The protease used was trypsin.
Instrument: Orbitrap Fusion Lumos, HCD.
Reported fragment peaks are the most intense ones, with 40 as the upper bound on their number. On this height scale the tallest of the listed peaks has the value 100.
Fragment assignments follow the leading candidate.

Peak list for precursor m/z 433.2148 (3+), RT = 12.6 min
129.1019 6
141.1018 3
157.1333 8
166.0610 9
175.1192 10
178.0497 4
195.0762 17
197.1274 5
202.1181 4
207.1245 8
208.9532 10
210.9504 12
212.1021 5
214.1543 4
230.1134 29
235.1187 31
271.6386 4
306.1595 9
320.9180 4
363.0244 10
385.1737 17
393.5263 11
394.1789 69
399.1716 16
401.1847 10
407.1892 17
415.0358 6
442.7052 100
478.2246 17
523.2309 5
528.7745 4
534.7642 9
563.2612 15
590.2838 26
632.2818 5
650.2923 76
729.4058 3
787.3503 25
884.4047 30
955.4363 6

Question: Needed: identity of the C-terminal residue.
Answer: Arginine (R).

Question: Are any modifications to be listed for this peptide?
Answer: No modifications to list.

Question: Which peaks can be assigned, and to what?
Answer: 175.1192 = y1; 306.1595 = y2; 563.2612 = y4; 650.2923 = y5; 787.3503 = y6; 394.1789 = y6++; 884.4047 = y7; 442.7052 = y7++; 955.4363 = y8; 478.2246 = y8++; 534.7642 = y9++; 230.1134 = b2; 632.2818 = y5-H2O; 385.1737 = y6-H2O++; 590.2838 = y10-NH3++; 212.1021 = b2-H2O; 202.1181 = a2; 207.1245 = internal PH-CO; 235.1187 = internal PH

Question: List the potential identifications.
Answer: TQLAPHSEQMR
P(correct): 99%

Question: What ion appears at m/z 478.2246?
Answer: The ion y8++ gives the peak at m/z 478.2246; it corresponds to the last 8 residues (APHSEQMR), charge 2+.

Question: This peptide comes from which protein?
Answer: Apolipoprotein A-I (Apoa1, Q00623), residues 184 to 194.